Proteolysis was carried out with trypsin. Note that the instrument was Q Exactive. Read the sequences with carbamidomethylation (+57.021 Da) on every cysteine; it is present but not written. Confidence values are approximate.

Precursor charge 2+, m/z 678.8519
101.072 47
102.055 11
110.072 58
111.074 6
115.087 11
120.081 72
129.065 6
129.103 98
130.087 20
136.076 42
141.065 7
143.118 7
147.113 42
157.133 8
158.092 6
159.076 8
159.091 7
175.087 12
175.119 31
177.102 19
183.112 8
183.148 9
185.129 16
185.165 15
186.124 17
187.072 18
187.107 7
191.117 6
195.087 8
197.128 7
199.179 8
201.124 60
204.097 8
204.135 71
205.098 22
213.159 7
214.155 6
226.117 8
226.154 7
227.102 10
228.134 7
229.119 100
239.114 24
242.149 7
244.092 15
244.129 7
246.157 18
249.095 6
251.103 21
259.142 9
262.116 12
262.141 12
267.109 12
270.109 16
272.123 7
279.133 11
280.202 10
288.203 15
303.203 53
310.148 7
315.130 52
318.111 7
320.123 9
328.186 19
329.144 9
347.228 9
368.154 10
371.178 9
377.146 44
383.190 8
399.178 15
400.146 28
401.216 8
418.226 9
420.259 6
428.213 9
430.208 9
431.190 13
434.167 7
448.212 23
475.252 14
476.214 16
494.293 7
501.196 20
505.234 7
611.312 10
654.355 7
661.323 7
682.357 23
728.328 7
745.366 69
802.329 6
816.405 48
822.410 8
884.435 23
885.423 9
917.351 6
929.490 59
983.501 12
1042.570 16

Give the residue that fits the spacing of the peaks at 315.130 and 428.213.
A gap of 113.083 fits leucine or isoleucine (L/I), residue mass 113.084.

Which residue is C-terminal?
R (arginine).

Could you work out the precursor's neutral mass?
The m/z less the proton mass (1.00728), all multiplied by 2, is 1355.689 Da.

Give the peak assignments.
745.366 [y6] | 929.490 [y8] | 315.130 [b3] | 816.405 [y7] | 101.072 [Q immonium] | 175.119 [y1] | 187.072 [b2] | 246.157 [y2] | 1042.570 [y9] | 102.055 [E immonium] | 428.213 [b4] | 159.076 [a2] | 158.092 [y1-NH3]

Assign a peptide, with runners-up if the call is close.
ADQILAPLCEAR (confidence 0.99)

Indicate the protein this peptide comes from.
N-acetyltransferase domain-containing protein (NCU08440, Q1K8N6), residues 113 to 124.

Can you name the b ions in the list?
b2, b3 and b4.

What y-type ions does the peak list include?
y1, y2, y6, y7, y8 and y9.